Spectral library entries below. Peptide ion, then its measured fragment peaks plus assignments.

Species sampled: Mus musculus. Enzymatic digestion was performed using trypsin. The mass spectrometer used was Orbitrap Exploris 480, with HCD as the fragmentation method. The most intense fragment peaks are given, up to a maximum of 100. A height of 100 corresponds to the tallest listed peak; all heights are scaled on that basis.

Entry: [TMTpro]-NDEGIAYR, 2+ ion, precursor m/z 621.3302
136.077|21 (immonium Y),
157.109|2 (y1-H2O),
158.093|17 (y1-NH3),
158.097|2,
175.120|56 (y1),
179.171|2,
190.096|1,
206.094|9,
206.099|2,
207.114|8 (internal AY-CO),
230.172|8,
232.179|2,
235.109|4 (internal AY),
261.377|1,
269.144|1,
274.111|1,
278.152|2,
282.147|2 (internal EGI-H2O),
300.158|3 (internal EGI),
302.101|5 (internal DEG),
305.217|2 (whole tag),
321.158|14 (y2-NH3),
332.169|3,
338.184|10 (y2),
359.122|2,
371.195|2 (internal EGIA),
392.195|11 (y3-NH3),
409.221|7 (y3),
415.185|2 (internal DEGI),
416.144|2,
419.260|4 (b1),
434.260|4,
460.994|1,
467.538|2,
472.292|3,
505.283|2 (y4-NH3),
506.924|2,
522.307|2 (y4),
534.262|2,
534.287|18 (b2),
541.275|2,
542.357|1,
562.302|3 (y5-NH3),
562.946|2,
579.328|55 (y5),
603.300|3,
612.326|3 (prec-H2O^2),
612.818|2 (prec-NH3^2),
633.300|2,
635.336|3 (a3),
650.324|3,
663.332|8 (b3),
666.351|2,
678.314|2,
678.378|2,
690.363|5 (y6-H2O),
708.372|79 (y6),
720.353|39 (b4),
748.353|2,
753.367|2,
765.185|2,
772.384|3,
788.364|2,
805.442|10 (a5),
806.377|3 (y7-NH3),
822.446|2,
823.401|7 (y7),
833.438|16 (b5),
904.476|19 (b6),
911.420|2,
920.419|4,
937.446|2,
938.448|3,
954.527|6,
982.521|2,
994.467|4,
1009.481|3,
1010.487|3,
1012.489|11,
1026.505|4,
1062.495|2,
1063.489|11,
1066.501|7,
1067.500|13,
1068.503|16,
1069.508|24,
1079.514|11,
1080.517|40,
1081.516|48,
1084.526|53,
1085.529|76,
1086.533|100,
1087.609|3,
1109.514|2,
1110.518|3,
1112.523|5,
1112.803|2,
1113.523|5,
1114.526|7,
1238.091|2
Confidence in the match: very high, 99%

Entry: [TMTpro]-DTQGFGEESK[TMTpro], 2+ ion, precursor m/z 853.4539
138.055|4,
148.575|5,
153.397|4,
173.150|8,
173.544|4,
179.171|8,
187.565|4,
196.830|5,
224.151|4,
230.172|58,
232.178|13,
233.181|20,
233.188|8,
233.195|5,
260.163|5,
266.109|4,
287.137|5 (internal TQG),
305.216|35 (whole tag),
348.258|5,
388.290|20,
419.240|5,
420.244|73 (b1),
451.322|43 (y1),
455.858|4,
493.297|8 (a2),
521.291|25 (b2),
525.961|5,
535.591|5,
538.319|5,
538.328|5,
538.354|56 (y2),
561.891|4,
605.324|9,
621.357|17 (a3),
639.837|4,
649.352|47 (b3),
649.387|5 (y3-H2O),
667.398|40 (y3),
678.377|5 (a4),
688.357|5 (b4-H2O),
706.372|46 (b4),
778.429|6 (y4-H2O),
796.440|15 (y4),
812.034|5,
825.447|26,
844.447|9 (prec-H2O^2),
844.944|14 (prec-NH3^2),
896.418|5,
902.435|7,
910.464|21 (b6),
1000.533|20 (y6),
1011.512|11 (a7),
1039.505|28 (b7),
1057.554|46 (y7),
1125.520|6,
1131.544|9,
1140.559|9 (a8),
1167.605|6 (y8-H2O),
1168.548|41 (b8),
1185.615|12 (y8),
1255.583|13 (b9),
1273.595|14,
1286.664|28 (y9),
1384.651|4,
1401.686|21,
1473.725|6,
1476.731|13,
1509.721|5,
1526.750|6,
1527.746|12,
1529.738|6,
1530.744|6,
1531.764|12,
1532.767|14,
1533.761|27,
1543.768|20,
1544.764|54,
1545.763|59,
1548.771|67,
1549.776|86,
1550.781|90,
1551.781|100
Confidence in the match: very high, 99%

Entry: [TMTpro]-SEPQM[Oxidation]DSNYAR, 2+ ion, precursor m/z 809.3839
136.077|6 (immonium Y),
158.093|3 (y1-NH3),
175.120|19 (y1),
186.125|3,
202.083|2,
226.120|3,
229.131|4 (y2-NH3),
230.139|5,
230.172|5,
232.179|2,
233.182|4,
233.188|2,
246.158|3 (y2),
248.196|2,
262.153|2,
305.119|2,
305.216|6 (whole tag),
320.148|2,
337.153|2,
392.195|3 (y3-NH3),
392.249|13 (b1),
393.203|4,
409.222|3 (y3),
424.185|2,
434.259|2,
451.323|3,
472.740|2,
488.184|2 (internal PQM[Oxidation]D),
493.298|6 (a2),
503.281|3 (b2-H2O),
506.240|3 (y4-NH3),
521.292|32 (b2),
523.266|4 (y4),
550.265|6,
577.274|3,
592.287|4 (y5-H2O),
594.277|3,
610.298|64 (y5),
618.266|3,
618.347|2 (b3),
636.282|2,
636.320|2,
645.289|3,
654.811|2,
661.387|3,
666.703|2,
679.321|4,
718.411|8 (a4),
725.326|5 (y6),
734.858|17,
741.373|4,
741.870|4,
745.333|8,
746.404|8 (b4),
751.306|2,
768.380|4,
777.385|100 (prec-CH4SO^2),
800.869|2 (prec-NH3^2),
801.872|3,
802.374|4,
829.442|2 (b5-CH4SO),
890.464|5,
934.406|2,
944.473|8 (b6-CH4SO),
1008.472|3 (b6),
1016.454|3,
1033.476|42 (y9-CH4SO),
1033.541|2,
1097.476|5 (y9),
1127.702|2,
1145.550|3 (b8-CH4SO),
1162.521|6 (y10-CH4SO),
1249.551|5,
1303.563|2,
1306.581|3,
1308.574|3,
1314.546|2,
1320.596|2,
1321.588|7,
1324.604|3,
1371.285|2,
1374.604|3,
1375.607|11,
1376.605|12,
1381.624|3,
1391.626|15,
1392.625|57,
1393.625|85,
1398.643|17,
1420.620|2,
1421.621|4,
1425.635|4 (b10-H2O),
1438.616|2,
1442.605|3,
1456.628|6,
1457.624|9,
1459.631|6,
1461.737|2,
1463.641|2,
1463.743|2
Confidence in the match: very high, 99%

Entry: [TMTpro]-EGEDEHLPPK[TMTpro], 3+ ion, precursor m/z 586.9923
120.081|9,
136.076|9,
141.103|3,
155.119|3,
155.967|3,
156.078|4,
175.120|30,
178.088|3,
183.150|15,
211.145|7,
221.105|4,
221.129|12,
226.120|4,
226.559|5,
230.172|15,
233.182|3,
239.115|4,
245.078|5,
248.196|3,
249.125|3,
255.147|6,
267.111|10,
272.173|6,
274.692|22 (y2^2),
276.218|3,
305.216|6 (whole tag),
310.100|3,
322.243|6,
323.218|31 (y3^2),
352.201|8,
360.107|3,
361.201|33,
363.672|4,
365.595|3,
369.227|14,
381.219|4,
386.212|3,
388.291|5,
395.216|6,
411.191|5,
430.872|3,
434.260|8 (b1),
440.286|3,
451.323|38 (y1),
456.259|16,
457.186|6,
459.738|3,
468.280|26,
471.700|3,
478.229|5,
480.707|4,
482.289|3,
482.311|25,
487.235|17,
490.283|9,
492.227|3 (b6-H2O^2),
492.727|4,
501.232|26 (b6^2),
526.854|4,
527.218|5,
537.755|3,
548.240|3,
548.376|66 (y2),
554.262|3,
555.729|5,
557.743|3,
568.330|3,
620.326|7 (b3),
627.419|3 (y3-H2O),
634.356|10,
639.289|7,
639.789|7,
645.429|58 (y3),
652.366|19,
697.336|4,
713.361|13,
735.352|40 (b4),
740.409|4,
744.335|3,
799.509|3,
800.005|5,
800.505|6,
812.395|20,
827.448|4,
836.401|15 (a5),
841.410|10,
864.396|100 (b5),
914.441|5,
922.550|3,
923.502|5,
924.502|15,
927.450|6,
952.445|5,
970.453|10,
973.461|9 (a6),
1001.455|16 (b6),
1291.606|4,
1438.871|4,
1474.910|3,
1609.067|3
Confidence in the match: very high, 99%